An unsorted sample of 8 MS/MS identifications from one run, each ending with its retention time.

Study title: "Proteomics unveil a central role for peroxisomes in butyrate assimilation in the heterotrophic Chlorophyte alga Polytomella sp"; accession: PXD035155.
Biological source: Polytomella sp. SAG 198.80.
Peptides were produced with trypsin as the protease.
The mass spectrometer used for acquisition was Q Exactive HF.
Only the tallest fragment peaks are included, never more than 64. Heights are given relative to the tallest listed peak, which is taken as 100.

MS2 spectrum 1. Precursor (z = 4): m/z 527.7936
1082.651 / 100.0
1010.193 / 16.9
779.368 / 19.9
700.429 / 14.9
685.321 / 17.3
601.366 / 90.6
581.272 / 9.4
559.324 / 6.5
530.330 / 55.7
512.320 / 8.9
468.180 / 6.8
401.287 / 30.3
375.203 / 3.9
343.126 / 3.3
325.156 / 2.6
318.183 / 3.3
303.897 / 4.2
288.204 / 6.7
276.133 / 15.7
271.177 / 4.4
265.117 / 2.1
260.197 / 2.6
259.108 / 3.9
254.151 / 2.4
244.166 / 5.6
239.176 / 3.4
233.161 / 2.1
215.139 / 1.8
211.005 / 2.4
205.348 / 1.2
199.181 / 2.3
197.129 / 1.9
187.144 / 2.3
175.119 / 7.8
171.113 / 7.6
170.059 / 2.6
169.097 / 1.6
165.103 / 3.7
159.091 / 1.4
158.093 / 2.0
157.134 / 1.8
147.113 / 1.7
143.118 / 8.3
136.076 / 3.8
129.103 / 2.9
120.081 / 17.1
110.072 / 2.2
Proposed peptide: AVFQLNDTHPTIAVAELLR, probability 99%
Ions assigned: immonium H 110.072, immonium F 120.081, a2 143.118, y1-17 158.093, b2 171.113, y1 175.119, internal-TI-28 187.144, internal-TI-18 197.129, internal-TI 215.139, y2-17 271.177, internal-FQ 276.133, y2 288.204, b3 318.183, internal-VFQ 375.203, y3 401.287, y4-18 512.320, y4 530.330, b5 559.324, y5 601.366, y6 700.429, y10 1082.651
Elution time: 49.2 minutes

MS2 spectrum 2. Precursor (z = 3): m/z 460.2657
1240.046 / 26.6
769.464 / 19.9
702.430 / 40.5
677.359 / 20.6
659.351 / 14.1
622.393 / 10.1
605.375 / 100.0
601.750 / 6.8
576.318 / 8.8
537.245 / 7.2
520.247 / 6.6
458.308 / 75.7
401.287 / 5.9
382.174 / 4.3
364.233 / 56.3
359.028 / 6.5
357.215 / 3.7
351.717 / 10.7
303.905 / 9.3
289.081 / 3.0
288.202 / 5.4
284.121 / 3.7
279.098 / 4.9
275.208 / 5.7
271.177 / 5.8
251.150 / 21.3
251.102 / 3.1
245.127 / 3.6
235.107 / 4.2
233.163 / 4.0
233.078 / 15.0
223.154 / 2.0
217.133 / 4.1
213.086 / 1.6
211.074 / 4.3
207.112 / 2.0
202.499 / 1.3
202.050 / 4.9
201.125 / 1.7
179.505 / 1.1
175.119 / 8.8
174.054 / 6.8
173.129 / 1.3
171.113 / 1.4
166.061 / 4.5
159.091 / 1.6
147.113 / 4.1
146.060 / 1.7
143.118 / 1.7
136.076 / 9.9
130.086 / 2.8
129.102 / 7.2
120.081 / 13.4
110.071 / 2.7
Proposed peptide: IHLPDTPFGLLR, probability 99%
Ions assigned: immonium H 110.071, immonium F 120.081, internal-GL-28 143.118, internal-GL 171.113, y1 175.119, internal-PD 213.086, internal-PF-28 217.133, a2 223.154, internal-PF 245.127, b2 251.150, y2-17 271.177, y2 288.202, y6^2+ 351.717, b3 364.233, y3 401.287, y4 458.308, b5 576.318, y5 605.375, b6-18 659.351, b6 677.359, y6 702.430
Elution time: 44.5 minutes

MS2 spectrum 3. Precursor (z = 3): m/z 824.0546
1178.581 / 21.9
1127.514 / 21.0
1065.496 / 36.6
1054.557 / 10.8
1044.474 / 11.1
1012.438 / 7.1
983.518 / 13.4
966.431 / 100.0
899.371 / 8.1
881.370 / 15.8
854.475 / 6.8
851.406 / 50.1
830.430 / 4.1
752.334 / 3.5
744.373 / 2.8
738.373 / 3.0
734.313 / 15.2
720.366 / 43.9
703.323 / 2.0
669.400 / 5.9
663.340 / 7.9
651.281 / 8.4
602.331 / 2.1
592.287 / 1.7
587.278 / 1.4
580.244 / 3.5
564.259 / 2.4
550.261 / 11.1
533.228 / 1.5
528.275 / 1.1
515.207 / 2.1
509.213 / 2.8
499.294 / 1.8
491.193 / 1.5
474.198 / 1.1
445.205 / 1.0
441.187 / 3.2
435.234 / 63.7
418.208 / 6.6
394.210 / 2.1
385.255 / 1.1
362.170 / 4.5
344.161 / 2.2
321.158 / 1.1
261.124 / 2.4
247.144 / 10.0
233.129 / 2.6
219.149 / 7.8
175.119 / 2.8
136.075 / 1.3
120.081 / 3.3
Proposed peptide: VFFPYTM[Oxidation]AATM[Oxidation]LVDMGIDPYR, probability 99%
Ions assigned: immonium F 120.081, immonium Y 136.075, y1 175.119, a2 219.149, internal-PY-28 233.129, b2 247.144, internal-PY 261.124, y2-17 321.158, internal-PYT-18 344.161, internal-PYT 362.170, b3 394.210, y3-17 418.208, y3 435.234, y4-17 533.228, y4 550.261, internal-PYTM[Oxidation]A 580.244, internal-PYTM[Oxidation]AA 651.281, y5 663.340, y6 720.366, y7 851.406, y8 966.431, b9 1044.474, y9 1065.496, b10-18 1127.514, y10 1178.581
Elution time: 62.4 minutes

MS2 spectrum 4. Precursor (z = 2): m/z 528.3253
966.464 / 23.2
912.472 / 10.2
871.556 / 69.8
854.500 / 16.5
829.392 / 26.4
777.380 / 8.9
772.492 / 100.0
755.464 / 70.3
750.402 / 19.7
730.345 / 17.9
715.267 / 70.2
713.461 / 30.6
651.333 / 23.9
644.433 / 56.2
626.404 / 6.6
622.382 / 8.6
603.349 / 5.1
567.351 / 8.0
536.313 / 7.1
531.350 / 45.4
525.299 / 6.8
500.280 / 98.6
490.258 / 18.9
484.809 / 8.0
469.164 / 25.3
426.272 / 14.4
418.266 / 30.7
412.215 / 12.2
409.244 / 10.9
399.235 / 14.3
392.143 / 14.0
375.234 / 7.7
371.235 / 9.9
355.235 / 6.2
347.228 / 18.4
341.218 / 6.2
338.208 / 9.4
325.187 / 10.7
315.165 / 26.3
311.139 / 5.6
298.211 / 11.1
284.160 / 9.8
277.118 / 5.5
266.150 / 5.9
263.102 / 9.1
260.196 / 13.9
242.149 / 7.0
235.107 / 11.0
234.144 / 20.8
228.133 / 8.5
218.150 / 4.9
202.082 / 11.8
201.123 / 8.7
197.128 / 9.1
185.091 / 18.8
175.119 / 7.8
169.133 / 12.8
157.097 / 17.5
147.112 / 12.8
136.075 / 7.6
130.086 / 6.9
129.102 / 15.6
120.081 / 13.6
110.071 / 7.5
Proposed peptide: SPVQILALSK, probability 99%
Ions assigned: y1-18 129.102, y1-17 130.086, y1 147.112, a2 157.097, internal-PV-28 169.133, b2 185.091, internal-PV 197.128, internal-LS 201.123, internal-VQ 228.133, y2 234.144, internal-QI 242.149, b3-18 266.150, b3 284.160, internal-ILA 298.211, internal-PVQ 325.187, internal-VQI 341.218, y3 347.228, internal-QIL 355.235, b4 412.215, y4 418.266, internal-QILA 426.272, y9^2+ 484.809, b5 525.299, y5 531.350, y6 644.433, y7-17 755.464, y7 772.492, y8 871.556
Elution time: 30.7 minutes

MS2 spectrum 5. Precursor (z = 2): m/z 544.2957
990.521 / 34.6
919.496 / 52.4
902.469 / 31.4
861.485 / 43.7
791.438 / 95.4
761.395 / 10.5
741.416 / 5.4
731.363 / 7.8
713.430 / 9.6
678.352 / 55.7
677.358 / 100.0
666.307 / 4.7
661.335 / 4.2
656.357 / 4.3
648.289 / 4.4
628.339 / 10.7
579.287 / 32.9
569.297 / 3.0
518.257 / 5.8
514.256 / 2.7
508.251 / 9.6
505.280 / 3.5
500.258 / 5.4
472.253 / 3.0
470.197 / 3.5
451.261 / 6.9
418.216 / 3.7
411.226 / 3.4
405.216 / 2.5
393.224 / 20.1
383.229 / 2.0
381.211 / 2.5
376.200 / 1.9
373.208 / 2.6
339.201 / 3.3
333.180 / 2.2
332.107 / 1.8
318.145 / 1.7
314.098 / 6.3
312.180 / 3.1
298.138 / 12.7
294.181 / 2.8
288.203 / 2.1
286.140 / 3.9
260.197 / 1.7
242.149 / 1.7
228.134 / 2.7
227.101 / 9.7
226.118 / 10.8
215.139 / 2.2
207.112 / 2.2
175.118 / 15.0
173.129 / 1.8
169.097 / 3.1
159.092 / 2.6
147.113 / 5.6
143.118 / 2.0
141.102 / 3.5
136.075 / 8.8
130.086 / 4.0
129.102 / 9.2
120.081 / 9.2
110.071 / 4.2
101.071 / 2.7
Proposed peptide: APQIVADFAR, probability 99%
Ions assigned: immonium Q 101.071, immonium F 120.081, a2 141.102, b2 169.097, y1 175.118, internal-PQ 226.118, internal-QI 242.149, internal-VAD 286.140, internal-PQI 339.201, y3-17 376.200, y3 393.224, y4 508.251, y5 579.287, y6-17 661.335, b7-18 677.358, y6 678.352, y7 791.438, y8-17 902.469, y8 919.496
Elution time: 27.6 minutes

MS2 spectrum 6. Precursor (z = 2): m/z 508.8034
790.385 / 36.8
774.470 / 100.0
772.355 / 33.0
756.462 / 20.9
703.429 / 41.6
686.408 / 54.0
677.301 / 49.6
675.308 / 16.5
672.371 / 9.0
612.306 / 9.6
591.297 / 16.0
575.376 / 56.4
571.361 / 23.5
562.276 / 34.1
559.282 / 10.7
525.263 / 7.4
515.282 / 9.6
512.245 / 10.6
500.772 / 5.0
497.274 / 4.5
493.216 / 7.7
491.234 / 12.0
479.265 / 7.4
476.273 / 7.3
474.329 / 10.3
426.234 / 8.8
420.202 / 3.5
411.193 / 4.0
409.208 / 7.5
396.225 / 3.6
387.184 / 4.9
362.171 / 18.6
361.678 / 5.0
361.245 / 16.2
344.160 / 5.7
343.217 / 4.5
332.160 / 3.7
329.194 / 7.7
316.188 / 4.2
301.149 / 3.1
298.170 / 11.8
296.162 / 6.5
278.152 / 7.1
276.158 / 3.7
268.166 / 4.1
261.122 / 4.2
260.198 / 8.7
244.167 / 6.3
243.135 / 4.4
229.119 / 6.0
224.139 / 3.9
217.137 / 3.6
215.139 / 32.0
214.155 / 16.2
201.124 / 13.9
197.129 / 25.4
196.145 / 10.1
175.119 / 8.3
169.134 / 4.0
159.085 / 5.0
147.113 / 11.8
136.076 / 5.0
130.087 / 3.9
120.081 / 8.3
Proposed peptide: ELAQTLTLK, probability 99%
Ions assigned: y1-17 130.087, y1 147.113, a2 215.139, b2 243.135, y2 260.198, b3-18 296.162, internal-AQT 301.149, internal-TLT 316.188, y6-18^2+ 343.217, y3 361.245, y4 474.329, b5-18 525.263, y5 575.376, y6-17 686.408, y6 703.429, y7-18 756.462, y7 774.470
Elution time: 21.8 minutes

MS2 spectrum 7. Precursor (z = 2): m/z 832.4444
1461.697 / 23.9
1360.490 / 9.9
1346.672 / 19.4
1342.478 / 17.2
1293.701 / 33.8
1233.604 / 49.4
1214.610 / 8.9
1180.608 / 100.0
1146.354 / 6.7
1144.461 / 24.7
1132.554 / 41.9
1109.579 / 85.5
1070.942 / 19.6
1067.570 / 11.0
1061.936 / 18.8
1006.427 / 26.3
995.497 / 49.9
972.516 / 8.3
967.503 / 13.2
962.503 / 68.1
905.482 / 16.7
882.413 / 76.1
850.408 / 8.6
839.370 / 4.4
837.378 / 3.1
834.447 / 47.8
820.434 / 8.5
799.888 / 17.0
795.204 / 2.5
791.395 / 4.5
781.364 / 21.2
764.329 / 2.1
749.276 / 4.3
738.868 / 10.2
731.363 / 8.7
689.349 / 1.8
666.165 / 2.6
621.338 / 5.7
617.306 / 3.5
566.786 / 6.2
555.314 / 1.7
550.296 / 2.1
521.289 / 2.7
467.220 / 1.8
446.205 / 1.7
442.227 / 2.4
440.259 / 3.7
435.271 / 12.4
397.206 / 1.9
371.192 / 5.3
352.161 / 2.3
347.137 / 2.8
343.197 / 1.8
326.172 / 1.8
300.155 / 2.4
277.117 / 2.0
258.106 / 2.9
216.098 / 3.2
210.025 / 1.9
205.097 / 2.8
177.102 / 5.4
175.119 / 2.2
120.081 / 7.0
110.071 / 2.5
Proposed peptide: AGELLAFGAPTYGALGR, probability 99%
Ions assigned: immonium F 120.081, y1 175.119, b3 258.106, internal-GEL 300.155, a4 343.197, b4 371.192, b6 555.314, y8 834.447, y9 905.482, y10 962.503, y11 1109.579, y12 1180.608, y13 1293.701
Elution time: 44.5 minutes

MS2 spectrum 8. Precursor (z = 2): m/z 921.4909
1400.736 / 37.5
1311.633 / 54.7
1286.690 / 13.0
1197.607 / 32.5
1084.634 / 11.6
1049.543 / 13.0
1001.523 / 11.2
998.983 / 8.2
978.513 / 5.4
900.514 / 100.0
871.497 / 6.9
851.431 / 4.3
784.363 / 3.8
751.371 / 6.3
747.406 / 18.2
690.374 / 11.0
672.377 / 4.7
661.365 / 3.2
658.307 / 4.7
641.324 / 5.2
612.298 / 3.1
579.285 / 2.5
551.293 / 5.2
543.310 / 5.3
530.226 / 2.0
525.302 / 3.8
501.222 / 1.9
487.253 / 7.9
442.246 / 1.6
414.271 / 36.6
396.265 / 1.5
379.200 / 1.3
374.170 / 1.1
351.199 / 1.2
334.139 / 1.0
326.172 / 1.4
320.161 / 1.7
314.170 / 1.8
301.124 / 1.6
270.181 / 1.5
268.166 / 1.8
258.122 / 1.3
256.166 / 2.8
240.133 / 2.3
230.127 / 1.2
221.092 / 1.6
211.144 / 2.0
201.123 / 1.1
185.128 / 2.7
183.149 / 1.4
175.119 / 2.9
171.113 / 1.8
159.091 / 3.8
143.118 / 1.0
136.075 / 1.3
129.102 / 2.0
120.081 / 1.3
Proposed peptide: IAAWNSDALPIFEPGLK, probability 99%
Ions assigned: immonium F 120.081, y1-18 129.102, internal-GL-28 143.118, immonium W 159.091, internal-GL 171.113, internal-LP-28 183.149, b2 185.128, internal-LP 211.144, internal-AW-28 230.127, b3 256.166, internal-AW 258.122, internal-PGL 268.166, internal-FEP 374.170, y4 414.271, b4 442.246, internal-PIFE 487.253, y5-18 525.302, y5 543.310, internal-PIFEPG 641.324, y6-18 672.377, y6 690.374, y8 900.514, y10 1084.634, y12 1286.690, y13 1400.736
Elution time: 53.1 minutes